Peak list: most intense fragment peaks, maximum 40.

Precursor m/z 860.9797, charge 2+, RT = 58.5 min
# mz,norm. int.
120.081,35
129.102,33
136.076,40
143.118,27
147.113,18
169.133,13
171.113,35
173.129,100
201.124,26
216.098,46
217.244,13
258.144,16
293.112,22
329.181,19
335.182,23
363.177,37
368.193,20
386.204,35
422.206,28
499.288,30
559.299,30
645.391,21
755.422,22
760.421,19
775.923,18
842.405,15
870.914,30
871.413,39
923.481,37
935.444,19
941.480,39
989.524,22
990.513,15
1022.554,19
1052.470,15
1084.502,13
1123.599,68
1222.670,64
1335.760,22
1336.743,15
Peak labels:
y(1): 147.113
y(5): 645.391
y(6): 760.421
y(7): 923.481
y(8): 1022.554
y(9): 1123.599
y(10): 1222.670
y(11): 1335.760
y(13)++: 775.923
b(2): 171.113
b(3): 258.144
b(4): 386.204
b(5): 499.288
y(1)-H2O: 129.102
b(4)-H2O: 368.193
a(2): 143.118
int(VT-CO): 173.129
int(VT): 201.124
int(SQ): 216.098
int(SQI): 329.181
imm. Y: 136.076
Best match: AVSQIVTVYDKLQEK
Probability: 99%
Calculated mass: 1719.9407 Da; Mass error: +2.4 ppm; Share of listed intensity explained: 62%; Bond coverage: 10 of 14; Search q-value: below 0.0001; Species: Mus musculus; Measured neutral mass: 1719.945 Da; Stretches of unproven order: A1-V2, K11-E14

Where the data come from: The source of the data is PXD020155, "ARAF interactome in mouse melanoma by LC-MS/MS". Taxonomy: Mus musculus. The enzyme used for digestion was trypsin. Fragmentation: HCD; instrument: Q Exactive HF-X.